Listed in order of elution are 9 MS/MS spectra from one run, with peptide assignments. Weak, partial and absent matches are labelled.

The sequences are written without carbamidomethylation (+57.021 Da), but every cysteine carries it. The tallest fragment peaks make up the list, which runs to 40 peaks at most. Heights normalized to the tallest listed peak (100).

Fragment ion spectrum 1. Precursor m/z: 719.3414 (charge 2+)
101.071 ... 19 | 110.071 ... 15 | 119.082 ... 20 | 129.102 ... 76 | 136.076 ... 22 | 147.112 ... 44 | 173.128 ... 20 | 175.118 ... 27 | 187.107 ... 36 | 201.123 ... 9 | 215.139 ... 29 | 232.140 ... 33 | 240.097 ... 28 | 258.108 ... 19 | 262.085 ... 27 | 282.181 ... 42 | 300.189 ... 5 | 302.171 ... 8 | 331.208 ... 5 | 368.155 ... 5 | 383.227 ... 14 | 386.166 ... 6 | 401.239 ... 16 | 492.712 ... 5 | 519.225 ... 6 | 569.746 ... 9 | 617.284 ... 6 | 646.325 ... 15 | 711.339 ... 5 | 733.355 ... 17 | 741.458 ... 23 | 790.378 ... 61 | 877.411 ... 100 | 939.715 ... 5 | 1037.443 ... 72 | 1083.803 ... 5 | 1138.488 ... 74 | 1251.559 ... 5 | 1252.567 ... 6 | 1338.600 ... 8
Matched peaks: y1 = 175.118, y2 = 232.140, y3 = 331.208, y6 = 646.325, y7 = 733.355, y8 = 790.378, y9 = 877.411, y10 = 1037.443, y10++ = 519.225, y11 = 1138.488, y11++ = 569.746, y13 = 1338.600, b2 = 187.107, b3 = 300.189, b4 = 401.239, y12-H2O++ = 617.284, b3-H2O = 282.181, b4-H2O = 383.227, int. SI-CO = 173.128, int. SI = 201.123, int. IT = 215.139, int. TC = 262.085, int. SIT = 302.171
Shortlist: {"VSITCSGSSNNVGR": "leaning, 75%"}
Neutral mass: 1436.668 Da

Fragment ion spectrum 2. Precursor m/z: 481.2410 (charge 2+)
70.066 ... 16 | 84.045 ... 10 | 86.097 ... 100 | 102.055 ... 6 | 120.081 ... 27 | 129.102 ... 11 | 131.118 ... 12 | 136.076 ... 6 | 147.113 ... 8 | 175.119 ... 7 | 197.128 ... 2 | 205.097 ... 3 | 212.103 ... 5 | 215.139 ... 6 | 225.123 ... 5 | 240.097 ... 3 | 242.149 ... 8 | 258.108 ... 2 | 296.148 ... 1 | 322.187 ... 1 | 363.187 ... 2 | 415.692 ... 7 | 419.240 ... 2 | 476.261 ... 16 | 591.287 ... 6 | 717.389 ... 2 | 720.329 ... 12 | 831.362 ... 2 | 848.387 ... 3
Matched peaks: y1 = 175.119, y2 = 322.187, y3 = 419.240, y4 = 476.261, y5 = 591.287, y5++ = 296.148, y6 = 720.329, y7 = 848.387, b2 = 242.149, y7-NH3 = 831.362, y7-H2O++ = 415.692, b2-NH3 = 225.123, int. QE-H2O = 240.097, int. QE = 258.108, Imm-P = 70.066, Imm-E-H2O = 84.045, Imm-L/I = 86.097, Imm-E = 102.055, Imm-F = 120.081
Shortlist: {"IQEN[+0.9840]GPFR": "confident, 99%"}
Formula: C42H64N12O14; Precursor error: +1.0 ppm; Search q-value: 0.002; Neutral mass: 960.467 Da

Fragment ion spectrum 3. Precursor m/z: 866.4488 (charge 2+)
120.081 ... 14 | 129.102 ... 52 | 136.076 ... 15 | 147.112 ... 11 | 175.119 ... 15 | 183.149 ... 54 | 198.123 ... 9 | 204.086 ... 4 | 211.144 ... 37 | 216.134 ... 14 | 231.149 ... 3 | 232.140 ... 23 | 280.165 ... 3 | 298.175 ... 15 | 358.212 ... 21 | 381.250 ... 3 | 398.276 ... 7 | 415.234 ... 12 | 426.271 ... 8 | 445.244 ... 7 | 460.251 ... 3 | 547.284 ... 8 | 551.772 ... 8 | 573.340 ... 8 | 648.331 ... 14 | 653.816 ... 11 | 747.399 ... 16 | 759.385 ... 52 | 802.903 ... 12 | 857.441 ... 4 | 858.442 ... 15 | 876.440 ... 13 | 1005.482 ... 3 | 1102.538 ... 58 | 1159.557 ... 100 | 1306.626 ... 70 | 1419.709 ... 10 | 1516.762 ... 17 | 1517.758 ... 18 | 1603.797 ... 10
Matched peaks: y1 = 175.119, y2 = 232.140, y4 = 460.251, y5 = 547.284, y6 = 648.331, y7 = 747.399, y8 = 876.440, y9 = 1005.482, y10 = 1102.538, y10++ = 551.772, y11 = 1159.557, y12 = 1306.626, y12++ = 653.816, y13 = 1419.709, y14 = 1516.762, y15 = 1603.797, b2 = 216.134, b4 = 426.271, b5 = 573.340, b2-H2O = 198.123, a4 = 398.276, precursor-H2O++ = 857.441, int. PI-CO = 183.149, int. PI = 211.144, int. SPI-H2O = 280.165, int. SPI = 298.175, int. PIF = 358.212, int. PIFG = 415.234, int. SPIF = 445.244, Imm-F = 120.081, y14 iso1 = 1517.758
Shortlist: {"KSPIFGPEEVTSVEGR": "confident, 99%"}
Formula: C76H122N20O26; Precursor error: -0.5 ppm; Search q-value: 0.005; Source protein: Polymeric immunoglobulin receptor (PIGR, P81265); Neutral mass: 1730.883 Da

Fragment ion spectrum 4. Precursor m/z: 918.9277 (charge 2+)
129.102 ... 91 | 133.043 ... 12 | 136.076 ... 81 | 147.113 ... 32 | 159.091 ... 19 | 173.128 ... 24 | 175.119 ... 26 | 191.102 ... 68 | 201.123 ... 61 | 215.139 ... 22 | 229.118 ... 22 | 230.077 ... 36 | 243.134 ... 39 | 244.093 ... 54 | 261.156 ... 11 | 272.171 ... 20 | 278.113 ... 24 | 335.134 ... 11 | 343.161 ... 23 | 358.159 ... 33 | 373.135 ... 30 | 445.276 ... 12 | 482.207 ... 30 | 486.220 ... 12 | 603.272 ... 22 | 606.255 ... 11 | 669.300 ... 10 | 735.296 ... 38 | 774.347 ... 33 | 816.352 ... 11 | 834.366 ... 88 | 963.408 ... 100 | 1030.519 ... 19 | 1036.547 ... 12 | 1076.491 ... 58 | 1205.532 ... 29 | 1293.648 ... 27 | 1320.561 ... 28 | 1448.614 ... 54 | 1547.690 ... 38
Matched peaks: y2 = 191.102, b5 = 606.255, b6 = 735.296, b7 = 834.366, b8 = 963.408, b8++ = 482.207, b9 = 1076.491, b10 = 1205.532, b10++ = 603.272, b11 = 1320.561, b12 = 1448.614, b13 = 1547.690, b13++ = 774.347, b7-H2O = 816.352, int. VT-CO = 173.128, int. VT = 201.123, int. EL-CO = 215.139, int. EV = 229.118, int. EL = 243.134, int. DQ = 244.093, int. DQV = 343.161, int. EVE = 358.159, int. EDQ = 373.135, int. LEDQ = 486.220, Imm-C(cam) = 133.043
Shortlist: {"KCDTTEVELEDQVVTA": "confident, 99%"}
Formula: C75H125N19O32S; Precursor error: -2.7 ppm; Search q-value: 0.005; Source protein: Joining chain of multimeric IgA and IgM (JCHAIN, A0AAA9SFD8); Neutral mass: 1835.841 Da

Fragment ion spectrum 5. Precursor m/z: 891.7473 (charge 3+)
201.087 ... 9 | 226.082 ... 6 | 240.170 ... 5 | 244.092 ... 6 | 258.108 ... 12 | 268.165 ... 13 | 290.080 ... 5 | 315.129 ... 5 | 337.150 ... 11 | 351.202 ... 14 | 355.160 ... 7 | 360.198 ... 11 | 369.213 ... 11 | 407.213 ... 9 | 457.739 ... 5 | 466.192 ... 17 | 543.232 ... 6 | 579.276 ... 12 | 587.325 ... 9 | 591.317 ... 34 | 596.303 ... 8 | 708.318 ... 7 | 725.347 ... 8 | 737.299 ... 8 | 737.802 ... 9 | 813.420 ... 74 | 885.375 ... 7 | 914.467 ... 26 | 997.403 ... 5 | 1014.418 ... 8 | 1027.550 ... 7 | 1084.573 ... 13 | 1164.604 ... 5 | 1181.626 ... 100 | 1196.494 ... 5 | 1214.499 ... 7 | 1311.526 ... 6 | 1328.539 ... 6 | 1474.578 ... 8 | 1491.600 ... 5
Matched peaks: y3 = 360.198, y5 = 587.325, y7 = 813.420, y7++ = 407.213, y8 = 914.467, y8++ = 457.739, y9 = 1027.550, y10 = 1084.573, y11 = 1181.626, y11++ = 591.317, b5 = 596.303, b6 = 725.347, b7 = 885.375, b8 = 1014.418, b10 = 1214.499, b11 = 1328.539, b12 = 1491.600, y11-NH3 = 1164.604, b3-NH3 = 337.150, b4-NH3 = 466.192, b5-NH3 = 579.276, b6-NH3 = 708.318, b10-H2O = 1196.494, b12-NH3 = 1474.578, int. EA = 201.087, int. EN-H2O = 226.082, int. EN = 244.092, int. QE = 258.108, int. PGL = 268.165, int. EC = 290.080, int. AEN = 315.129, int. PQE = 355.160, int. PGLT = 369.213
Shortlist: {"QPQEIECEAENYPGLTPEQVGQR as its M+1 isotope": "confident, 99%"}
Formula: C112H174N32O42S; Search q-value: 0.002; Source protein: Mucin-5B (MUC5B, F2FB42); Neutral mass: 2672.220 Da (M+1 peak)

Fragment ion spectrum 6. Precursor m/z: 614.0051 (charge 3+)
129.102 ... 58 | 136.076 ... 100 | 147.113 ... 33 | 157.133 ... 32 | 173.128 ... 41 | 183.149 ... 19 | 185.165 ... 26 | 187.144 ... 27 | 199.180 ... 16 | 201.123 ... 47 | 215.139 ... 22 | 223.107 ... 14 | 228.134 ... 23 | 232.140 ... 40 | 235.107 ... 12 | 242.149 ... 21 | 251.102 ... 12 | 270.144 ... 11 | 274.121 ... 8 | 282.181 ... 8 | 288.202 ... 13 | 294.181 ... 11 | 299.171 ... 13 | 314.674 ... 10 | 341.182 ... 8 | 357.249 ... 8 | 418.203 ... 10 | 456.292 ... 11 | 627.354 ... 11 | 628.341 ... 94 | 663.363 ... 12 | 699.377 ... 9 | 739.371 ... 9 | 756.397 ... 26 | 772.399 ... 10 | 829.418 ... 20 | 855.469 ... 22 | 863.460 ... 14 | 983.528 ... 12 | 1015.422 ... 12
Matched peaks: y2 = 232.140, y4 = 418.203, y6 = 628.341, y6++ = 314.674, y7 = 756.397, y8 = 855.469, y9 = 983.528, b2 = 201.123, y7-NH3 = 739.371, b3-H2O = 270.144, b4-H2O = 341.182, a2 = 173.128, int. PLA = 282.181, int. IGQ = 299.171
Shortlist: {"VTSASIGQLQVQPLAN[+0.9840]GR": "fairly confident, 90%"}
Formula: C78H134N24O27; Precursor error: +4.6 ppm; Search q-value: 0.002; Source protein: BPI fold-containing family B member 1 (BPIFB1, Q8SPF8); Neutral mass: 1838.993 Da

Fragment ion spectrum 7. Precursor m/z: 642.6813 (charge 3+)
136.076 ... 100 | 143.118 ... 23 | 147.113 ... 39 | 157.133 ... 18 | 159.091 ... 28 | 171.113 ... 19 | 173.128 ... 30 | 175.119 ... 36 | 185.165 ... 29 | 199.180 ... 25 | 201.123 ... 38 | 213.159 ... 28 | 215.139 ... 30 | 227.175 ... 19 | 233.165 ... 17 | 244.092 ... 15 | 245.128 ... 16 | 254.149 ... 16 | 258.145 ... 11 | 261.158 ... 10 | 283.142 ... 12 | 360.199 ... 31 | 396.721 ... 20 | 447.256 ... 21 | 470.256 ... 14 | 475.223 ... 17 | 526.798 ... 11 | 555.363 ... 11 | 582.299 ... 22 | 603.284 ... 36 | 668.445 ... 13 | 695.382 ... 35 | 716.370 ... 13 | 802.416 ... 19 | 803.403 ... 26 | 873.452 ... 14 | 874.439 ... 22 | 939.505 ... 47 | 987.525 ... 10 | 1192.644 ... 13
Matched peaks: y1 = 175.119, y3 = 360.199, y4 = 475.223, y5 = 603.284, y6 = 716.370, y7 = 803.403, y8 = 874.439, y9 = 987.525, b5 = 582.299, b6 = 695.382, b7++ = 396.721, b8 = 939.505, b8++ = 470.256, b9++ = 526.798, b5-NH3++ = 283.142, b11-H2O = 1192.644
Shortlist: {"ARPQELPFLASIQN[+0.9840]QGR": "fairly confident, 95%"}
Formula: C84H136N26O26; Precursor error: +5.3 ppm; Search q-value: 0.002; Source protein: Azurocidin (AZU1, A0AAA9RU90); Neutral mass: 1925.022 Da

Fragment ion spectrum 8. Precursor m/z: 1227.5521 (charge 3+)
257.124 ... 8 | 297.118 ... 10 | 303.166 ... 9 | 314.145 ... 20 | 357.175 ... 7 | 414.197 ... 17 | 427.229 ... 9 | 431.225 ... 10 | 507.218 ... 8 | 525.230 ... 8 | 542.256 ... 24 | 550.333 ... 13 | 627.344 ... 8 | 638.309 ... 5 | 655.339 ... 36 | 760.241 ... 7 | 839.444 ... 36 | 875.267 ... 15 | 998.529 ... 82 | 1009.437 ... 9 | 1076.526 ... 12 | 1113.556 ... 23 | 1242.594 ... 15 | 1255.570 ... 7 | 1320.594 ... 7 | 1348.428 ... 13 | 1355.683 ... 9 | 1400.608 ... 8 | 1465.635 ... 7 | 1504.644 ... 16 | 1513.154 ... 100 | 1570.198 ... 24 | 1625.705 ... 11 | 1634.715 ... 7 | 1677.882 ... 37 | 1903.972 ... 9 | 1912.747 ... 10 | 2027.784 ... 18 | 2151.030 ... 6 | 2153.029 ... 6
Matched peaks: y4 = 550.333, y8 = 998.529, y9 = 1113.556, y10 = 1242.594, y11 = 1355.683, y14 = 1677.882, y14++ = 839.444, y16 = 1903.972, y18 = 2151.030, y21++ = 1255.570, y25++ = 1513.154, b4 = 414.197, b5 = 542.256, b6 = 655.339, y25-NH3++ = 1504.644, b5-NH3 = 525.230, b6-NH3 = 638.309, a6 = 627.344, int. QQ = 257.124, int. GQQ = 314.145, int. IGQQ = 427.229, int. PECEED = 760.241
Shortlist: {"DIGQQLPECEEDDSCPEPPKIEN[+0.9840]GYVEYLVR as its M+1 isotope": "fairly confident, 90%"}
Formula: C157H239N39O59S2; Source protein: Haptoglobin (HP, Q2TBU0); Neutral mass: 3679.634 Da (M+1 peak)

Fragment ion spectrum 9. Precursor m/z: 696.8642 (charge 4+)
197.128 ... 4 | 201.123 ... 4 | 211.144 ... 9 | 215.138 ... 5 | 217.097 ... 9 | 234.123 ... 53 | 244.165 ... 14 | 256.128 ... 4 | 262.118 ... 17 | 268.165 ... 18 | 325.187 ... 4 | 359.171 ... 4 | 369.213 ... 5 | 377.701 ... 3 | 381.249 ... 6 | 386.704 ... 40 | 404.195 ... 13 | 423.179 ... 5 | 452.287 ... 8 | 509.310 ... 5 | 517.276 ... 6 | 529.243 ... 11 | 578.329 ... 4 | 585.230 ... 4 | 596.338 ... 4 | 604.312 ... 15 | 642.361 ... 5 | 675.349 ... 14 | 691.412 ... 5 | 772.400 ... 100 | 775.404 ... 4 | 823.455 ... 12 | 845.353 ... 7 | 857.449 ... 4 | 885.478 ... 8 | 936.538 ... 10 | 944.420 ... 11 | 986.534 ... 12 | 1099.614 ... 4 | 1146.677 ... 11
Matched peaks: y2 = 244.165, y3 = 404.195, y4 = 517.276, y5 = 604.312, y6 = 675.349, y7 = 772.400, y7++ = 386.704, y8 = 885.478, y9 = 986.534, y10 = 1099.614, b2 = 262.118, b3 = 359.171, b6 = 642.361, b9 = 857.449, y7-H2O++ = 377.701, a2 = 234.123, int. LT-H2O = 197.128, int. SL = 201.123, int. LP = 211.144, int. LT = 215.138, int. PAS = 256.128, int. PAV = 268.165, int. LPAS = 369.213, int. PAVL = 381.249, int. PAVLA = 452.287, int. PAVLAG = 509.310, int. PASLC = 529.243
Shortlist: {"NFPAVLAGSLYTM[+15.9949]SSQLTLPASLCPK as its M+2 isotope": "confident, 98%"}
Formula: C124H200N30O38S2; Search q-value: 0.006; Neutral mass: 2783.428 Da (M+2 peak)

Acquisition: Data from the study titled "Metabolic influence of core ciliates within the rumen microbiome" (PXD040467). The material is from Bos taurus. Recorded for this sample: material: rumen fluid; extract: SDS lysate, in-gel tryptic digest. Digested with trypsin. Instrument | Q Exactive HF.